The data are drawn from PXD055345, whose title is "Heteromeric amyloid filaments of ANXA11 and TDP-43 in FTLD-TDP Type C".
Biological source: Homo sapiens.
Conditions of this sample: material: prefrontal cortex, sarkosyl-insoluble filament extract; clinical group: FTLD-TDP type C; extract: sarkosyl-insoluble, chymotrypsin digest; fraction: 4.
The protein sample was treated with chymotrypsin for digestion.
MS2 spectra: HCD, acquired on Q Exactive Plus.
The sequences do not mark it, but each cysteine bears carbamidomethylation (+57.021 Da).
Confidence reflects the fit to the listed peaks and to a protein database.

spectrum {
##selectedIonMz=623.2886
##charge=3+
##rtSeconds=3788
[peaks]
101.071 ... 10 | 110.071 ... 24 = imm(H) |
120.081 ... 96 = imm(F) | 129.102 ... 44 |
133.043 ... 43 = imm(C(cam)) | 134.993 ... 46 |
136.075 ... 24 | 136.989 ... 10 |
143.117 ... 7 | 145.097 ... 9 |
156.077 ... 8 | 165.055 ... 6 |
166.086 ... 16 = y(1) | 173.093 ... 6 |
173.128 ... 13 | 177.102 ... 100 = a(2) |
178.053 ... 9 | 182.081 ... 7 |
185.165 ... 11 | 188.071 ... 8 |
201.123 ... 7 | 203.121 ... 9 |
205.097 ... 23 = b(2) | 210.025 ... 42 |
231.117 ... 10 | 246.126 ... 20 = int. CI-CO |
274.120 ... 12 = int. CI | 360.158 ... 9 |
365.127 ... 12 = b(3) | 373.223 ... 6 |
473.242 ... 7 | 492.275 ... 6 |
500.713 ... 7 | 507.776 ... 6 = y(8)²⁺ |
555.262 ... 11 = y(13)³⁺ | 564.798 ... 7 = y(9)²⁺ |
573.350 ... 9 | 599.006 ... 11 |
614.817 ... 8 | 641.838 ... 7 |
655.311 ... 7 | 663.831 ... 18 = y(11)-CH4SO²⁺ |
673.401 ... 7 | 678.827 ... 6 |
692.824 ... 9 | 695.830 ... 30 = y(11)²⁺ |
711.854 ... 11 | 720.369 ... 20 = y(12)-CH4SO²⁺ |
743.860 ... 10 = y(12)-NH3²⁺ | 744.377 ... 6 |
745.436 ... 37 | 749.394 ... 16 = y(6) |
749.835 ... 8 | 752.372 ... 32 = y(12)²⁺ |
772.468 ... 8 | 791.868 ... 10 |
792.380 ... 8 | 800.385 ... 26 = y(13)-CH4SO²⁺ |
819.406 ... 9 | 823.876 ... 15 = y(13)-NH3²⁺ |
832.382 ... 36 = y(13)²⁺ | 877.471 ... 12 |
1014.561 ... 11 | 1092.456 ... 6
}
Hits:
* GFCIM(ox)DNHKERIANF - firm
Monoisotopic mass: 1866.8505 Da; Error: -3.5 ppm; From protein: DNA topoisomerase 1 (TOP1, P11387); Precursor neutral mass: 1866.844 Da; Residues whose order the peaks leave open: G1-F2, M5-D6, H8-K9, E10-N14